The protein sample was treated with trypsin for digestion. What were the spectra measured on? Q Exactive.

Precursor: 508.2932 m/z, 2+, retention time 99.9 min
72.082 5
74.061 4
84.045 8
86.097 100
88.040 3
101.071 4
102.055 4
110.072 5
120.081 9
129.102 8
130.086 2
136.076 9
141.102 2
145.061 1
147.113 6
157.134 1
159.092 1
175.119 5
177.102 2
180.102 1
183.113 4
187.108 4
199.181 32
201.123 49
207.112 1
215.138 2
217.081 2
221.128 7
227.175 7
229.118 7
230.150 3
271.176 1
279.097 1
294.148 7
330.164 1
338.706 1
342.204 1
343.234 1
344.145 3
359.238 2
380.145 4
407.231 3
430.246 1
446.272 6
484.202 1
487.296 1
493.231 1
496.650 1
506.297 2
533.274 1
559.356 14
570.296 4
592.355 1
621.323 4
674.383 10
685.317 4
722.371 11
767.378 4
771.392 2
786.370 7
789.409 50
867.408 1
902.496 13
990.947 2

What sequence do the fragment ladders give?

For precursor m/z 508.2932 and charge 2+: neutral mass 1014.572 Da.

y series (read from the C-terminus; start 19.018, water plus a proton):
y1 175.119: +156.101 = R
y3 359.238: +184.119 = a gap consistent with A + L/I
y4 446.272: +87.034 = S
y5 559.356: +113.084 = L/I
y6 674.383: +115.027 = D
y7 789.409: +115.026 = D
y8 902.496: +113.087 = L/I
What remains between the final y ion and the whole peptide (MH+)? 113.08 = L/I

From the N-terminus, the b series, with one proton (1.007) as its origin:
b2 227.175: +226.168 = possibly L/I + L/I
b3 342.204: +115.029 = D

Sequence with mass gaps: LLDDLS<gap 184.119>R. L = Leu or Ile.

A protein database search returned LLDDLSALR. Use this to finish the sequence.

The gap of 184.119 is AL, calculated 184.121.
Calculated mass 1014.571 Da; observed 1014.572 Da.

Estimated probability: 99%
Labelled peaks: {"immonium L/I": 86.097, "immonium D": 88.040, "y1": 175.119, "internal-LS-H2O": 183.113, "a2": 199.181, "internal-LS": 201.123, "b2": 227.175, "internal-LD": 229.118, "y2-NH3": 271.176, "b3": 342.204, "internal-LDD": 344.145, "y3": 359.238, "y4": 446.272, "y5": 559.356, "y6": 674.383, "y7-H2O": 771.392, "y7": 789.409, "y8": 902.496}